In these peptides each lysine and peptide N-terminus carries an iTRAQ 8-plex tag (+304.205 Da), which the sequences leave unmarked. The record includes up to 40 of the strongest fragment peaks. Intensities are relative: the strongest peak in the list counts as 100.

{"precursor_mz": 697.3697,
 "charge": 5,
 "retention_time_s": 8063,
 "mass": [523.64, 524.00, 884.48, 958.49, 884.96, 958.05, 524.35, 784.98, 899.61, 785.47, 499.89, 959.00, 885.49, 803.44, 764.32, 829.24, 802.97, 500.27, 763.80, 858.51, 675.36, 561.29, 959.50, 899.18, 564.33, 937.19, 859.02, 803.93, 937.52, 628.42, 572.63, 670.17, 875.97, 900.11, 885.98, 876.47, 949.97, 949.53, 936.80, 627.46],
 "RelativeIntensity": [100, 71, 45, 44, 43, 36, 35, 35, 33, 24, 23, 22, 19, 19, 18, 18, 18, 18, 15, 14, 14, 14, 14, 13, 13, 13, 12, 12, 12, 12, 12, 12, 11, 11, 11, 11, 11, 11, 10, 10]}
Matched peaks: 499.89 [b3²⁺] | 561.29 [y4] | 564.33 [b4²⁺] | 628.42 [b5²⁺] | 675.36 [y5] | 784.98 [b8²⁺] | 802.97 [y13²⁺] | 858.51 [b9²⁺] | 884.48 [y14²⁺] | 958.49 [y15²⁺]
Candidate: FNKEQQNAFYEILHLPNLNEEQR
Confidence: 90%
Calculated mass: 3481.8204 Da
Precursor error: -2.4 ppm
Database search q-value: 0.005
Organism: Staphylococcus aureus
Observed mass: 3481.812 Da
Residues the ladder does not order: F1-K3, Q6-A8, E11-L18, E20-R23

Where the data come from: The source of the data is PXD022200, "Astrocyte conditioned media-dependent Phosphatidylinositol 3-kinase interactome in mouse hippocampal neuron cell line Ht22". The sample was sourced from Mus musculus. Experimental condition: strain: Ht22; material: cells; extract: PI3K p85 immunoprecipitate; mixed channels: astrocyte conditioned media x3, cell-free media x3, blocking-peptide negative control. enzyme=trypsin. Peptides were fragmented with CID and the spectra were recorded on Orbitrap Fusion. Low-resolution MS/MS; allow 0.5 m/z on fragment masses.